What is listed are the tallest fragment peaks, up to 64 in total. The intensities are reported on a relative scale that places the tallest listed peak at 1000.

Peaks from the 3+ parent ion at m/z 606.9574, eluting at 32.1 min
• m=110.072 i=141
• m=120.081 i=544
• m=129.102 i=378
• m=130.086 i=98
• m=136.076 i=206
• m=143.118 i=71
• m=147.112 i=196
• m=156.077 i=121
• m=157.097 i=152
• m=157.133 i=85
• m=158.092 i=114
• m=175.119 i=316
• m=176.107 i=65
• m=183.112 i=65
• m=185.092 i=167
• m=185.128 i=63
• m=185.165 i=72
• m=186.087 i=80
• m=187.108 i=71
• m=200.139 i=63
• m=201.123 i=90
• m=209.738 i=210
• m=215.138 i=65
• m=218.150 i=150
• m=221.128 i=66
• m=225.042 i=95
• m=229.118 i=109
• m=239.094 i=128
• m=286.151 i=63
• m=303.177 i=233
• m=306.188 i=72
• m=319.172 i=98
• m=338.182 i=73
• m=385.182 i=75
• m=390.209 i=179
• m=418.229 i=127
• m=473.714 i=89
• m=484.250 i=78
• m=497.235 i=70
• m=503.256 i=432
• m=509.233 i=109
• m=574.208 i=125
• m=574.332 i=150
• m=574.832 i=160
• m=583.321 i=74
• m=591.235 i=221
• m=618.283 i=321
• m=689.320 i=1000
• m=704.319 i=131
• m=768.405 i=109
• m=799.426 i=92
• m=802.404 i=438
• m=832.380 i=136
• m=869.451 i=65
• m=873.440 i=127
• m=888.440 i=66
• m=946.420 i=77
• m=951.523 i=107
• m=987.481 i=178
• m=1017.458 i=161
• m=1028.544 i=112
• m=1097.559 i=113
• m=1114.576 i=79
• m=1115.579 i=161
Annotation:
* 120.08 = b2-H2O²⁺
* 157.13 = int AI-CO
* 158.09 = y1-NH3
* 175.12 = y1
* 185.13 = int AI
* 186.09 = int AN
* 286.15 = y2-NH3
* 303.18 = y2
* 473.71 = b8²⁺
* 503.26 = y4
* 509.23 = b9²⁺
* 574.21 = b5-NH3
* 591.24 = b5
* 618.28 = y5
* 689.32 = y6
* 704.32 = b6
* 802.40 = y7
* 832.38 = b7
* 873.44 = y8
* 946.42 = b8
* 987.48 = y9
* 1017.46 = b9
Candidates:
1) KQC(+45.99)ANLQNAIADAEQR 0.99
Modifications: methylthio (MMTS) blocking on C3 | Formula: C72H123N25O26S2 | Share of listed intensity explained: 51% | Bond coverage: 10 of 15 | Protein: Keratin, type II cytoskeletal 5 (KRT5, P13647) | Location: 405-420 | Organism: Homo sapiens | Neutral mass: 1817.850 Da

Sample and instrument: The study covers Caenorhabditis elegans and Homo sapiens. Recorded for this sample: strain: HEK293; material: cells; extract: anti-HA immunoprecipitate; method: Q Exactive HF, HCD. The sample was digested using trypsin. The peptide ions were fragmented by HCD.